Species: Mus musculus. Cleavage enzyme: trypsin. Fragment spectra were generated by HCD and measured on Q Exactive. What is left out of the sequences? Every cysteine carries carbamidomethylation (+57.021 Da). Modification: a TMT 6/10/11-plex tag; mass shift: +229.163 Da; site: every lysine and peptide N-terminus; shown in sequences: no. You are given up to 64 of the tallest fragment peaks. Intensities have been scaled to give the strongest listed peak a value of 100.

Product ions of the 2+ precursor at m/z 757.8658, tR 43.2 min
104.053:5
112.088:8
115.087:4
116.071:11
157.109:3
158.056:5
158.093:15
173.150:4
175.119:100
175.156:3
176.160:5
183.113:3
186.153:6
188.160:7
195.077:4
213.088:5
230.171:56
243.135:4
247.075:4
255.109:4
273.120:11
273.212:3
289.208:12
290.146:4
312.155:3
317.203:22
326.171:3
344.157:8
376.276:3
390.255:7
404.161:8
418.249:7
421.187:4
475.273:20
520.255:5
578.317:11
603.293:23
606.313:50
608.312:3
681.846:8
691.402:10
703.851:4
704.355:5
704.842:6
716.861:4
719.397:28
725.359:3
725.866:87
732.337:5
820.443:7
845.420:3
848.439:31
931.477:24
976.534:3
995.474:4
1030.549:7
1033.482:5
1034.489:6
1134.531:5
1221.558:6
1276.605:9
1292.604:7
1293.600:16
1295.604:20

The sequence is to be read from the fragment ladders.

Precursor record: m/z 757.8658 | charge 2+ | neutral mass 1513.717 Da.

Take water plus a proton (19.018) as the start and read the y series from the C-terminus:
y1 175.119: +156.101 = R
y2 290.146: +115.027 = D
y3 421.187: +131.041 = M
y4 520.255: +99.068 = V
Last y ion to MH+: 994.47 = a gap, not read here

Series: b; read from: N-terminus; start: a proton (1.007):
b1 317.203: +316.196 = S with the terminal +229.16
b2 418.249: +101.046 = T
b3 475.273: +57.024 = G
b4 606.313: +131.040 = M
b5 719.397: +113.084 = L/I
b6 848.439: +129.042 = E
b7 995.474: +147.035 = M(+15.99)

The peptide matched here is STGMIEM(+15.99)VMDR; its mass is calculated as 1513.714 Da. Caveat: nothing in these steps tells L from I.

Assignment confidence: very high
Fragment matches:
  175.119 y1
  290.146 y2
  421.187 y3
  520.255 y4
  317.203 b1
  418.249 b2
  475.273 b3
  606.313 b4
  719.397 b5
  848.439 b6
  995.474 b7
  157.109 y1-H2O
  158.093 y1-NH3
  273.120 y2-NH3
  404.161 y3-NH3
  603.293 y5-CH4SO
  732.337 y6-CH4SO
  845.420 y7-CH4SO
  1033.482 y9-CH4SO
  1134.531 y10-CH4SO
  931.477 b7-CH4SO
  1030.549 b8-CH4SO
  1276.605 b10-CH4SO
  289.208 a1
  390.255 a2
  578.317 a4
  691.402 a5
  820.443 a6
  725.866 prec-CH4SO++
  243.135 internal-IE
  247.075 internal-MD
  104.053 immonium M
  112.088 immonium R-NH3
  230.171 cleaved tag
  1034.489 y9-CH4SO isotope